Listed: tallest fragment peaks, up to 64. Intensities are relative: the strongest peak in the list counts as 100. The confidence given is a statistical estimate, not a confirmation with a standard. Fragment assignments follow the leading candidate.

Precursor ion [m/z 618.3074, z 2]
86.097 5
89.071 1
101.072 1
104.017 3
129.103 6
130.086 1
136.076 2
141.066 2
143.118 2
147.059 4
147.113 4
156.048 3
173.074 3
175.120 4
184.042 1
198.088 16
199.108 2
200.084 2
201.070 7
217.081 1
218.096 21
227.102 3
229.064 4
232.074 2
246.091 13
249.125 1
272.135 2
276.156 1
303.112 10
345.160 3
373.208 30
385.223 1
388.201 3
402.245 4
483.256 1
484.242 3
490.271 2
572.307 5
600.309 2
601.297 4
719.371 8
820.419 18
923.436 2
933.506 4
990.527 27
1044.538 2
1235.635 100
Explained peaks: y1 (147.113), y2 (276.156), y3 (373.208), y5 (572.307), y6 (719.371), y7 (820.419), y8 (933.506), y9 (990.527), b2 (246.091), b3 (303.112), y1-H2O (129.103), y1-NH3 (130.086), y4-H2O (483.256), y4-NH3 (484.242), a2 (218.096), int. PE-CO (199.108), int. PE (227.102), int. C[Propionamide]G (232.074), int. TF (249.125), int. C[Propionamide]GL (345.160), Imm-L/I (86.097), Imm-Q (101.072)
Shortlist:
1. AC[Propionamide]GLTFAQPEK | 0.75
Measured neutral mass: 1234.600 Da

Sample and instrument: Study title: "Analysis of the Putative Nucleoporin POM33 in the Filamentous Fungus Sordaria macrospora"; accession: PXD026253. Derived from Sordaria macrospora. Sample conditions: material: mycelium; medium: biomalt maize medium (BMM), liquid; time: 3 days growth; extract: anti-TagRFP-T pulldown, in-gel tryptic digest. Cleavage enzyme: trypsin. These spectra were measured on Q Exactive HF. Fragment peaks have been charge-reduced to 1+ wherever their charge could be determined.